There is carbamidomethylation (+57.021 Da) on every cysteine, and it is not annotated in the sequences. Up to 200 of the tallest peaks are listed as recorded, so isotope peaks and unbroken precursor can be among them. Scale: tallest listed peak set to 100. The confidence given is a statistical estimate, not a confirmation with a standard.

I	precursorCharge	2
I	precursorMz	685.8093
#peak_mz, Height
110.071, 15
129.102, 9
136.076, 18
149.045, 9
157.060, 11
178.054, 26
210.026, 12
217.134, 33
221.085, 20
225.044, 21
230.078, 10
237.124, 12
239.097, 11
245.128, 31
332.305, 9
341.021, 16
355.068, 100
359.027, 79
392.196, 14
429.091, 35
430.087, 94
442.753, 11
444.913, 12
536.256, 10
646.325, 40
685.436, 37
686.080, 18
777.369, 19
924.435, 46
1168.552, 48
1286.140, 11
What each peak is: y(5) (646.325); y(6) +M (777.369); y(7) +F (924.435); y(8)++ +F (536.256); y(9) +P (1168.552); y(1)-H2O (129.102); internal PFF (392.196)
Leading candidate: SDPFFMPEICK
How sure: firm, 99%
PTMs: only the fixed ones
Elemental formula: C62H91N13O18S2
Precursor mass error: -0.4 ppm
Intensity explained: 22%
Backbone bonds with an ion: 5 of 10
Organism: Homo sapiens
Residues the ladder does not order: S1-D2, P7-K11

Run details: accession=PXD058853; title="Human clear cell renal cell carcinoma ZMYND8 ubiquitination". Species sampled: Homo sapiens. Conditions of this sample: strain: HEK293T; material: cell lysate immunoprecipitate; genotype: overexpression of tagged ZMYND8, ubiquitin and SPOP. The peptides result from digestion with trypsin. MS instrument: LTQ Orbitrap Elite. Multiply charged fragments may be listed at their singly charged m/z, since the data were charge-deconvoluted.